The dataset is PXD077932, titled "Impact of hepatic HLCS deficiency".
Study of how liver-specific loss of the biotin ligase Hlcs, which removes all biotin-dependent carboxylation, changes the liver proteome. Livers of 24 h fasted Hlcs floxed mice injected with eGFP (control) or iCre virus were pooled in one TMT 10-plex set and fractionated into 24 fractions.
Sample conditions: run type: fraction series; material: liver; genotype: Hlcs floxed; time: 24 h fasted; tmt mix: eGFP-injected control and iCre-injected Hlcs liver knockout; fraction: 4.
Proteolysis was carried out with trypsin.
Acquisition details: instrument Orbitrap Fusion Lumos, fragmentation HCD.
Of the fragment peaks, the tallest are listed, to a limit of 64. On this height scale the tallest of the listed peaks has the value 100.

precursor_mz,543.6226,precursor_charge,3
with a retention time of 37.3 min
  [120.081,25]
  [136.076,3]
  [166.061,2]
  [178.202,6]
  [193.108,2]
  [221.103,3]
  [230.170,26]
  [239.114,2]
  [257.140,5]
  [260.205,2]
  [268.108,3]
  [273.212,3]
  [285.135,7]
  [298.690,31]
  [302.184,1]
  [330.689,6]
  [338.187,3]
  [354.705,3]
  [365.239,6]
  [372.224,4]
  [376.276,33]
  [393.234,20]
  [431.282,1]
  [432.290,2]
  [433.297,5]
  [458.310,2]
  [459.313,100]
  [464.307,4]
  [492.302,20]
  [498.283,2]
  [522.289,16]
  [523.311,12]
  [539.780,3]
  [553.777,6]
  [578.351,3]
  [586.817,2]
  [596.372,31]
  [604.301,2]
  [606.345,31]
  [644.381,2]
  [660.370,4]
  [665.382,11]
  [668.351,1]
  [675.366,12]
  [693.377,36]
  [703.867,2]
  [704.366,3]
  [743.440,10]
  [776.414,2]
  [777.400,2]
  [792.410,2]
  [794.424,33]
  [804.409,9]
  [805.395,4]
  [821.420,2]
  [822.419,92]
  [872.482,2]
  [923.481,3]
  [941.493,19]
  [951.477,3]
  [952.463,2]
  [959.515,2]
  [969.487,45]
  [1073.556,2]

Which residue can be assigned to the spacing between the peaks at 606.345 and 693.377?
The peaks are 87.032 apart, matching serine (S) with residue mass 87.032.

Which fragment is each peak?
ion	m/z
imm F	120.081
imm Y	136.076
whole tag	230.170
int FH-CO	257.140
int FH	285.135
y3-CH4SO^2	298.690
y3^2	330.689
a1	365.239
y1	376.276
b1	393.234
y2-CH4SO	459.313
a2	464.307
b2	492.302
parent-CH4SO^3	522.289
y2	523.311
b7^2	553.777
a3	578.351
y3-CH4SO	596.372
b3	606.345
y3	660.370
a4	665.382
b4-H2O	675.366
b4	693.377
y4-CH4SO	743.440
a5	794.424
b5-H2O	804.409
b5-NH3	805.395
b5	822.419
y5-CH4SO	872.482
a6	941.493
b6-H2O	951.477
b6-NH3	952.463
y6-CH4SO	959.515
b6	969.487
y7-CH4SO	1073.556

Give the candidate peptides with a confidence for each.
{"[TMT6plex]-YVNSEFHM[Oxidation]K[TMT6plex]": "secure"}

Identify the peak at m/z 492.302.
m/z 492.302 is labelled b2, which refers to the first 2 residues (YV), charge 1+.

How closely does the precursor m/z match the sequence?
Error +1.6 ppm vs. calculated m/z 543.6217.

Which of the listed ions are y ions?
y1, y2 and y3.